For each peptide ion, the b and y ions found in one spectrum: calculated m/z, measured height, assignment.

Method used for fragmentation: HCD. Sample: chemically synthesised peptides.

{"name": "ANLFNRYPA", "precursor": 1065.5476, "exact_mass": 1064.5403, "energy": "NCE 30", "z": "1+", "peakList": [[186.087,130,"b2"],[187.108,140,"y2"],[299.171,310,"b3"],[350.171,80,"y3"],[446.240,150,"b4"],[506.272,70,"y4"],[560.283,60,"b5"],[716.384,1000,"b6"],[879.447,370,"b7"],[976.500,80,"b8"],[994.510,480,"y8"]]}

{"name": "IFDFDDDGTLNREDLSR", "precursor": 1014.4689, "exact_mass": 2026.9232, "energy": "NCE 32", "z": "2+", "peakList": [[175.119,149,"y1"],[261.160,43,"b2"],[262.151,43,"y2"],[375.235,404,"y3"],[376.187,85,"b3"],[490.262,64,"y4"],[580.805,1000,"y10++"],[619.305,43,"y5"],[638.318,447,"y11++"],[695.831,340,"y12++"],[753.345,21,"y13++"],[826.879,362,"y14++"],[868.336,21,"b7"],[884.393,43,"y15++"],[1160.602,43,"y10"],[1653.703,106,"b14"]]}

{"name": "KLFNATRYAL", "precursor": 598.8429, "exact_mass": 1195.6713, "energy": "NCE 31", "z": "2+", "peakList": [[132.102,30,"y1"],[203.139,20,"y2"],[242.186,150,"b2"],[389.255,70,"b3"],[416.245,50,"b7++"],[497.777,80,"b8++"],[503.298,10,"b4"],[522.303,40,"y4"],[533.296,280,"b9++"],[574.335,20,"b5"],[623.351,140,"y5"],[694.388,190,"y6"],[808.431,320,"y7"],[831.484,10,"b7"],[955.500,1000,"y8"],[1068.584,450,"y9"]]}

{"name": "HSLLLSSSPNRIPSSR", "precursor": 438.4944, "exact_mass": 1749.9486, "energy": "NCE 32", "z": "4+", "peakList": [[175.119,120,"y1"],[223.622,20,"y4++"],[225.098,230,"b2"],[262.151,20,"y2"],[309.510,80,"y8+++"],[326.195,20,"b6++"],[338.182,360,"b3"],[349.183,40,"y3"],[358.214,10,"y6++"],[415.236,90,"y7++"],[446.236,270,"y4"],[451.266,850,"b4"],[463.762,950,"y8++"],[507.278,370,"y9++"],[550.794,620,"y10++"],[559.320,70,"y5"],[564.350,170,"b5"],[594.310,1000,"y11++"],[650.852,90,"y12++"]]}

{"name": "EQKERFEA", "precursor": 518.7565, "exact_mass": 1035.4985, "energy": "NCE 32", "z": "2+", "peakList": [[219.098,20,"y2"],[258.108,90,"b2"],[366.166,30,"y3"],[390.206,220,"y6++"],[409.711,40,"b6++"],[454.235,50,"y7++"],[474.233,290,"b7++"],[522.267,300,"y4"],[651.310,830,"y5"],[671.347,30,"b5"],[779.405,1000,"y6"],[907.463,30,"y7"],[947.458,30,"b7"]]}

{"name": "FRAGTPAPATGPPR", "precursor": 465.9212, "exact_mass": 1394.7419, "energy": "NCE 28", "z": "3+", "peakList": [[175.119,30,"y1"],[185.116,20,"y3++"],[272.172,20,"y2"],[315.672,340,"b6++"],[348.195,600,"y7++"],[351.190,120,"b7++"],[369.224,140,"y3"],[399.716,90,"b8++"],[426.246,290,"y4"],[435.235,30,"b9++"],[485.759,20,"b10++"],[527.294,540,"y5"],[533.283,250,"b5"],[598.331,280,"y6"],[630.336,20,"b6"],[695.383,540,"y7"],[701.373,1000,"b7"],[766.421,30,"y8"],[869.463,40,"b9"]]}

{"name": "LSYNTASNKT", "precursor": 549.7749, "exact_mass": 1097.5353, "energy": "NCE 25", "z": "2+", "peakList": [[120.066,158,"y1"],[201.123,605,"b2"],[248.160,105,"y2"],[362.203,53,"y3"],[364.187,26,"b3"],[449.235,263,"y4"],[449.717,316,"y8++"],[478.230,132,"b4"],[490.246,105,"b9++"],[493.233,105,"y9++"],[520.273,368,"y5"],[579.277,79,"b5"],[621.320,421,"y6"],[650.314,79,"b6"],[735.363,816,"y7"],[851.389,53,"b8"],[898.427,1000,"y8"],[979.484,105,"b9"],[985.458,816,"y9"]]}

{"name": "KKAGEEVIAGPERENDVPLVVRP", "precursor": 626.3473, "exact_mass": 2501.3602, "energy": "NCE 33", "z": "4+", "peakList": [[116.071,30,"y1"],[129.090,20,"b4+++"],[129.102,270,"b2++"],[257.197,60,"b2"],[272.172,30,"y2"],[322.174,30,"b6++"],[328.234,20,"b3"],[340.726,540,"y6++"],[371.240,100,"y3"],[371.708,100,"b7++"],[385.256,20,"b4"],[428.250,80,"b8++"],[463.769,50,"b9++"],[470.309,340,"y4"],[514.298,50,"b5"],[583.393,300,"y5"],[608.315,30,"b17+++"],[643.341,150,"b6"],[647.367,50,"y11++"],[680.445,1000,"y6"],[742.409,390,"b7"],[744.406,40,"b21+++"],[760.415,280,"y13++"],[779.514,140,"y7"],[788.926,650,"y14++"],[796.440,20,"b22+++"],[824.444,990,"y15++"],[855.493,110,"b8"],[862.434,590,"b16++"],[880.986,210,"y16++"],[911.968,200,"b17++"],[926.531,40,"b9"]]}